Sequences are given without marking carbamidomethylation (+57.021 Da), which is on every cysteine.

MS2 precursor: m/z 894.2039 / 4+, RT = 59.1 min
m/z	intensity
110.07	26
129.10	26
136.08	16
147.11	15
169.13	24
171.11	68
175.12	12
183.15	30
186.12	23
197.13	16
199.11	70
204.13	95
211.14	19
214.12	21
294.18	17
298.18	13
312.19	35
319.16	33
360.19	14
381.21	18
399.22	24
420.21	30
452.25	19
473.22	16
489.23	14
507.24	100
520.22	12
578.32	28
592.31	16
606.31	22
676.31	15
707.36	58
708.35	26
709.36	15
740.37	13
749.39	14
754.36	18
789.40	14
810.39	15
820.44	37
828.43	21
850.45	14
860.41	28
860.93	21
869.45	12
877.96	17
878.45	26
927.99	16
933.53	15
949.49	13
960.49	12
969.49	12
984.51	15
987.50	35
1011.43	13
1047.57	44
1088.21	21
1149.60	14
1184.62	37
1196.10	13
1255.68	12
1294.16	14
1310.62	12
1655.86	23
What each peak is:
* 147.11 = y1
* 204.13 = y2
* 319.16 = y3
* 420.21 = y4
* 507.24 = y5
* 606.31 = y6
* 707.36 = y7
* 820.44 = y8
* 933.53 = y9
* 1047.57 = y10
* 1184.62 = y11
* 1255.68 = y12
* 828.43 = y16^2
* 877.96 = y17^2
* 984.51 = y19^2
* 199.11 = b2
* 312.19 = b3
* 399.22 = b4
* 749.39 = b8
* 850.45 = b9
* 987.50 = b10
* 592.31 = b12^2
* 860.41 = b16^2
* 129.10 = y1-H2O
* 186.12 = y2-H2O
* 489.23 = y5-H2O
* 869.45 = y17-NH3^2
* 294.18 = b3-H2O
* 381.21 = b4-H2O
* 452.25 = b5-H2O
* 969.49 = b10-H2O
* 171.11 = a2
* 169.13 = int. PV-CO
* 183.15 = int. PL-CO
* 197.13 = int. PV
* 211.14 = int. PL
* 214.12 = int. VN
* 298.18 = int. PLS
* 360.19 = int. PVY
* 473.22 = int. CVNV
* 520.22 = int. PVYC
* 110.07 = imm H
* 136.08 = imm Y
* 878.45 = y17^2 M+1
Candidate: TPLSAAAHTHPVYCVNVVGTQNAHNLITVSTDGK at M+1 - 90%
Modifications: only the fixed ones; Monoisotopic mass: 3571.7842 Da; Protein match: Cytoplasmic dynein 1 intermediate chain 1 (DYNC1I1, O14576); Location: 381-414; Taxon: Homo sapiens

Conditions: Species: Homo sapiens. Recorded for this sample: clinical group: histologically normal; time: adult; material: frontal cortex; extract: basic reversed-phase peptide fractionation; method: basic reversed-phase fractionation, LTQ Orbitrap Elite; fraction: 21. Cleaved with trypsin. The fragmentation method was HCD.